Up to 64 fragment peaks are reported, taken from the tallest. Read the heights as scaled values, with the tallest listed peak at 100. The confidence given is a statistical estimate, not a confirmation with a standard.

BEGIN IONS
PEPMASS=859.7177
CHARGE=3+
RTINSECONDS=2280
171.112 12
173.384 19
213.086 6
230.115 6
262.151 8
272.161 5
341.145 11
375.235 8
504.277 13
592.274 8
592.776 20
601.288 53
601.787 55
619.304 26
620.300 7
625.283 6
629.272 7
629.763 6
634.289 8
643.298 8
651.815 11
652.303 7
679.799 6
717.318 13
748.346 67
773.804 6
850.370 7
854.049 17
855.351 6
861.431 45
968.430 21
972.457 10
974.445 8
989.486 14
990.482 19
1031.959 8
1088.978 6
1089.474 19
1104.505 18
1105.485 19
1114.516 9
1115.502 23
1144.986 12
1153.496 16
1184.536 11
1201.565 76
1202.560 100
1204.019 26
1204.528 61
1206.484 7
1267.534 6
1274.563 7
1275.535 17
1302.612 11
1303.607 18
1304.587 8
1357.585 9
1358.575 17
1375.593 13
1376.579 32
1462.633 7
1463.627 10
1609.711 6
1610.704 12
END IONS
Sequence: unknown

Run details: Sample source (organism): Ferrimicrobium acidiphilum DSM 19497. The study asks which respiratory proteins let the acidophilic actinobacterium Ferrimicrobium acidiphilum oxidise extracellular ferrous iron, combining in situ absorbance kinetics on intact cells with genomic and proteomic analysis. For the proteome, a single cell pellet was digested and fractionated offline into 12 fractions, each analysed by LC-MS/MS. Sample details: strain: DSM 19497; material: cells. Digested with trypsin. Measured on Orbitrap Fusion (HCD).